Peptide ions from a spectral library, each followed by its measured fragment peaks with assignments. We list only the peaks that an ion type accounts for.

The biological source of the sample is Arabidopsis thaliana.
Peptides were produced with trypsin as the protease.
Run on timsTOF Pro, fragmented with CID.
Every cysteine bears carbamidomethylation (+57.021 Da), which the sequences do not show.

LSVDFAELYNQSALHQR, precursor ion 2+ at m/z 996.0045
303.180 2 y2
415.230 1 b4
440.242 3 y3
562.287 2 b5
624.364 4 y5
633.332 2 b6
706.866 2 y12-17(2+)
711.393 2 y6
762.385 2 b7
839.460 4 y7
846.427 3 y14(2+)
857.446 2 b8-18
875.458 3 b8
887.428 3 y15-17(2+)
895.935 1 y15(2+)
953.480 3 y8
1116.547 1 y9
1229.625 3 y10
1429.739 4 y12
1576.802 8 y13
1991.025 100 parent
How sure: 99%

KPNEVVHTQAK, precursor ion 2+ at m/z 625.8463
341.151 5 int(PNE)
346.209 2 y3
444.735 5 b8-17(2+)
447.260 2 y4
451.229 2 b4-18
508.276 5 b9-18(2+)
513.278 3 y9(2+)
517.287 8 b9(2+)
543.799 1 b10-18(2+)
544.288 2 b10-17(2+)
552.789 3 b10(2+)
561.806 9 y10(2+)
616.850 5 parent-18(2+)
617.349 20 parent-17(2+)
665.380 2 y6-18
666.364 2 y6-17
676.347 1 int(PNEVVH)
683.390 3 y6
764.457 2 y7-18
782.452 3 y7
804.442 4 b7
1025.551 5 y9
1105.579 7 y10-17
1250.703 100 parent
How sure: 99%